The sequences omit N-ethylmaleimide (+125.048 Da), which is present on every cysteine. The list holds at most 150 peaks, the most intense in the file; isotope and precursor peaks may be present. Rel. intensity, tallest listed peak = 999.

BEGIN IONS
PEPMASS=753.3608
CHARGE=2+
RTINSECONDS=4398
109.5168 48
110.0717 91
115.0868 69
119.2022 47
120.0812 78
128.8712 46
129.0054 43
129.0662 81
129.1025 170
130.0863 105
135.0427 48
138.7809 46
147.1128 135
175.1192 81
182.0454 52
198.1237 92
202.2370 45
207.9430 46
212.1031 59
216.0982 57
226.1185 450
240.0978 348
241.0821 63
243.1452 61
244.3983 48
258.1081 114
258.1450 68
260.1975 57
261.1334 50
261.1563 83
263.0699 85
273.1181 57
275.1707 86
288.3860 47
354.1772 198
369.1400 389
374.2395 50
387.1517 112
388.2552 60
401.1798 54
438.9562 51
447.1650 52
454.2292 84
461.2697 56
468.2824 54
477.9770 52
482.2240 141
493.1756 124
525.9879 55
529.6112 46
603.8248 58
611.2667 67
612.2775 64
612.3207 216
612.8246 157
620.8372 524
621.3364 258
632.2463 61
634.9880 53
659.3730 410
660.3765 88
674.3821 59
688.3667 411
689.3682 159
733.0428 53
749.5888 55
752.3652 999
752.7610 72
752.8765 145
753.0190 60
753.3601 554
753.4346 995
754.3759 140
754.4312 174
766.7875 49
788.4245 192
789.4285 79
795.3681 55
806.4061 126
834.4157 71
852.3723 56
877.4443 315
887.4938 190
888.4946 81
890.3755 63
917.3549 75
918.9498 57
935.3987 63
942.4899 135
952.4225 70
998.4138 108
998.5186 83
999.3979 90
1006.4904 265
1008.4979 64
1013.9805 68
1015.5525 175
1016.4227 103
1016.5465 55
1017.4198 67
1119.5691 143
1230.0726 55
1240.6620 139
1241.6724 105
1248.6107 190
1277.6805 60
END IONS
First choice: EQEIEAM[+15.9949]PTSLNK (confidence 99%)
Modified residues: oxidation on M7
Theoretical neutral mass: 1504.7079 Da
Precursor error: -0.6 ppm
Matched intensity: 30%
From protein: ATP-dependent RNA helicase DHX8 (pea, A1Z9L3)
Protein positions: 516-528
Precursor neutral mass: 1504.707 Da
Interpreted peaks:
* 129.1025 = y1-H2O
* 130.0863 = y1-NH3
* 147.1128 = y1
* 240.0978 = b2-H2O
* 241.0821 = b2-NH3
* 243.1452 = y2-H2O
* 258.1081 = b2
* 261.1563 = y2
* 369.1400 = b3-H2O
* 374.2395 = y3
* 387.1517 = b3
* 461.2697 = y4
* 482.2240 = b4-H2O
* 611.2667 = b5-H2O
* 659.3730 = y6
* 660.3765 = y6 iso1
* 753.3601 = parent(2+)
* 806.4061 = y7
* 877.4443 = y8
* 942.4899 = y9-CH4SO
* 1006.4904 = y9
* 1119.5691 = y10
* 1248.6107 = y11

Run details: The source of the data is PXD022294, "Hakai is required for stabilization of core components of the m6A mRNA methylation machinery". Taxon: Drosophila melanogaster. Experimental condition: strain: S2R+; material: cells; genotype: control knockdown (lacZ dsRNA). The peptides come from proteins digested with trypsin. The peptide ions were fragmented by HCD; the mass spectrometer was Q Exactive Plus.